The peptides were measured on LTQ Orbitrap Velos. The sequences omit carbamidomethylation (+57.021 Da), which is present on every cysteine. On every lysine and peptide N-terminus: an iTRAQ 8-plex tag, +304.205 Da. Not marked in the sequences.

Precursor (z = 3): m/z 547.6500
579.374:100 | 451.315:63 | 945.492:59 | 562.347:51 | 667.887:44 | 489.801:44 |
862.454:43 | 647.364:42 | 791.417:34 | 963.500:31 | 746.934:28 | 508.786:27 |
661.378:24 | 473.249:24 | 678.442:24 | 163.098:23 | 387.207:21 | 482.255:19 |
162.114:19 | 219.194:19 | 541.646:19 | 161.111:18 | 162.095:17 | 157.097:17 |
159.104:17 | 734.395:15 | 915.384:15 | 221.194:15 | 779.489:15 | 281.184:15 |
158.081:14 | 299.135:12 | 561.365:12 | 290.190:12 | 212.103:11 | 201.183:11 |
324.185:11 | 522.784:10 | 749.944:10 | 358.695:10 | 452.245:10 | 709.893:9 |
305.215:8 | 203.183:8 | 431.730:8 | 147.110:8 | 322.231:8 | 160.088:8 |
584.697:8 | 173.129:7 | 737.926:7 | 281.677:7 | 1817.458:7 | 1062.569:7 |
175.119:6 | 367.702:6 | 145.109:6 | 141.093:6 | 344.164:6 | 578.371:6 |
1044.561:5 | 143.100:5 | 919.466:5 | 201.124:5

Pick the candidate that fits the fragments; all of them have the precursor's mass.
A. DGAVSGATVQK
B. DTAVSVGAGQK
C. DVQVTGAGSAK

A, i.e. DGAVSGATVQK.

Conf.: 99%
Identified fragments:
y2 579.374
y1 451.315
b8-H2O 945.492
y2-NH3 562.347
b7 862.454
b4 647.364
b6 791.417
b8 963.500
y3 678.442
prec-H2O^3+ 541.646
b5 734.395
y4 779.489
y2-H2O 561.365
y2^2+ 290.190
tag ion 305.215
internal TV-CO 173.129
y2-NH3^2+ 281.677
b9 1062.569
b9-H2O 1044.561
internal TV 201.124